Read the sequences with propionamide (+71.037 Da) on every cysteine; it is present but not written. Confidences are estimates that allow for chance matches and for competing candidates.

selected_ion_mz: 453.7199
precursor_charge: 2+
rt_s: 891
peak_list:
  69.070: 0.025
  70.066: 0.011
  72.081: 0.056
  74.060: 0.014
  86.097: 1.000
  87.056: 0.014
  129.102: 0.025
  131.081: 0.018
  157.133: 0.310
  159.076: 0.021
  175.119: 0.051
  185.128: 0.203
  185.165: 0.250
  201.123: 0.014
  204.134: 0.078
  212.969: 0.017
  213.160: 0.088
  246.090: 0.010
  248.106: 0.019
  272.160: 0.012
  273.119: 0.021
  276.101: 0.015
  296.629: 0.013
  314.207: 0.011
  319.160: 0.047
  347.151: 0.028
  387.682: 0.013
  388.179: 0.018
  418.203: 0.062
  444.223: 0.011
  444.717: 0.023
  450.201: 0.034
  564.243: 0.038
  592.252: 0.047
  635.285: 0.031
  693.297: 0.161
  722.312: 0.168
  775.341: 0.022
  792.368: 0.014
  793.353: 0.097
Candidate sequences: {"IASANMDGK": "99%"}
Modifications: none; Molecular formula: C36H63N11O14S; Calculated monoisotopic mass: 905.4277 Da; Explained intensity: 70%; Bonds covered: 7 of 8; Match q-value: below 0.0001; Source protein: Low-density lipoprotein receptor-related protein 2 (LRP2, F1N6H1); Residues: 1897-1905; Organism: Bos taurus; Observed mass: 905.425 Da
Annotation:
immonium L/I	86.10
immonium N	87.06
y1-H2O	129.10
internal AS-CO	131.08
a2	157.13
internal AS	159.08
b2	185.13
y2	204.13
internal NM	246.09
b3	272.16
internal SAN	273.12
y3	319.16
p-H2O²⁺	444.72
y4	450.20
y5	564.24
y6	635.29
y7	722.31
y8-H2O	775.34
y8	793.35
Likely co-fragmented peptide: IVTCGADR, charge 2, m/z 453.23; its peaks: y1 175.12, b2 213.16, b3 314.21, y4 418.20, y5 592.25, y6 693.30, y7 792.37

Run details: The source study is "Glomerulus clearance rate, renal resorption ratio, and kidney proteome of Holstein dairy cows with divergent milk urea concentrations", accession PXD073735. The analysed material came from Bos taurus. Kidney cortex and medulla powder was lysed, separated by SDS-PAGE, and each lane cut into 10 slices for in-gel trypsin digestion. Peptides were run on EASY-nLC 1200 C18 nanoLC with a Q Exactive HF Orbitrap; slice data merged per animal. Sample details: strain: German Holstein; material: kidney cortex and medulla; medium: total mixed ration, 15% crude protein. Protein cleavage by trypsin. The instrument was Q Exactive HF.